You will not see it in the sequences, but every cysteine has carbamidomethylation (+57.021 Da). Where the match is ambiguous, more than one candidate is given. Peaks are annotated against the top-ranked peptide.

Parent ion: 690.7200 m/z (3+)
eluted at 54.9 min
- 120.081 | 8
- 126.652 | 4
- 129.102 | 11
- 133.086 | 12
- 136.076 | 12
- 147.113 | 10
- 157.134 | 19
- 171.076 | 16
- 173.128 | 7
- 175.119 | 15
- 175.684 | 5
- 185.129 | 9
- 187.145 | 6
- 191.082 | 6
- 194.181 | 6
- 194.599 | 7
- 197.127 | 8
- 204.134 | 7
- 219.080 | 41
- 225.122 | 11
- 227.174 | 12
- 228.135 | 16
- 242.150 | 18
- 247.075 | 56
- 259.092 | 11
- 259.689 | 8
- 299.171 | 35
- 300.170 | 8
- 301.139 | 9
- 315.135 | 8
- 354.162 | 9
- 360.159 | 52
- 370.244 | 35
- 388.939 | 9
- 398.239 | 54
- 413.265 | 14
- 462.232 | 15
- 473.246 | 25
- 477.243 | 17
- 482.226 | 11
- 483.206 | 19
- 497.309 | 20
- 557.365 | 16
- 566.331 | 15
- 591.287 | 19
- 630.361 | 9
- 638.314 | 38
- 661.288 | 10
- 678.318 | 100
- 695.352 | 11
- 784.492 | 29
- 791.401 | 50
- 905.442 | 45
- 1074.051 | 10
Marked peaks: 175.119: y1 +R, 477.243: y4 +STN, 591.287: y5 +N, 678.318: y6 +S, 791.401: y7 +L, 905.442: y8 +N, 185.129: b2 +AL, 299.171: b3 +N, 398.239: b4 +V, 497.309: b5 +V, 661.288: y6-NH3, 157.134: a2, 370.244: a4
Proposed peptide: ALNVVQSVLQINLSNSTNR
Reliability: highly likely
Alternative assignments: nothing close
Modified residues: none; Theoretical neutral mass: 2069.1229 Da; Precursor error: +7.4 ppm; Matched intensity: 41%; Cleavages seen: 10 of 18; Taxon: Homo sapiens; Stretches of unproven order: A1-L2, Q6-I11, S16-N18

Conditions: Sample from Homo sapiens. Protein digestion was performed with trypsin. Ion dissociation was performed by HCD.